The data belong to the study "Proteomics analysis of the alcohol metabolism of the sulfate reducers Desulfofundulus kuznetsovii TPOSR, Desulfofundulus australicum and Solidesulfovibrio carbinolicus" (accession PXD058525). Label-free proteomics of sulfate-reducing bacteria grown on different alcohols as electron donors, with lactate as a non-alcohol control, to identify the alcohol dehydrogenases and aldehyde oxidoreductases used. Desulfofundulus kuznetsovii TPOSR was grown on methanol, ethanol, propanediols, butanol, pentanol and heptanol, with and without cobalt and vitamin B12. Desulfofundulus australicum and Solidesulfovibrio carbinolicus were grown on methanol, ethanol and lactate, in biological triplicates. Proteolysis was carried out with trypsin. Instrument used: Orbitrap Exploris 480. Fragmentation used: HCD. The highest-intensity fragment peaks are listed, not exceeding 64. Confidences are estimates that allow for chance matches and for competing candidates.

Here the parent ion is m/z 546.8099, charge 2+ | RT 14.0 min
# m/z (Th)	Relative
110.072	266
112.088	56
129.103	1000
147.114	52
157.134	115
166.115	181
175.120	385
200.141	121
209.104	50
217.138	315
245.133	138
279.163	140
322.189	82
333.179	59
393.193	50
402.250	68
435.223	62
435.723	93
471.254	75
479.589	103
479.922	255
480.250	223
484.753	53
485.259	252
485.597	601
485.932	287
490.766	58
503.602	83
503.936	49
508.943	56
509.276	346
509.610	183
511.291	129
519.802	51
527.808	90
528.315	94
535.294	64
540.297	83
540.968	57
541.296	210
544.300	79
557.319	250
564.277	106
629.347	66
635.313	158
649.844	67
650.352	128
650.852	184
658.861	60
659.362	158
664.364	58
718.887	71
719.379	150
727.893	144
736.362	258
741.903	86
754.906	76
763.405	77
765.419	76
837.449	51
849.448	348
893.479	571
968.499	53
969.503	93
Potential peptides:
* AKGATALFGEK (prob. 90%)
Error: +7.1 ppm; Cleavages seen: 6 of 10; Residues whose order the peaks leave open: G3-A4, T5-L7, G9-E10
Ions assigned: y1 at 147.114, y3 at 333.179, y4 at 480.250, y7 at 765.419, y9 at 893.479, y10++ at 511.291, b2 at 200.141, y1-H2O at 129.103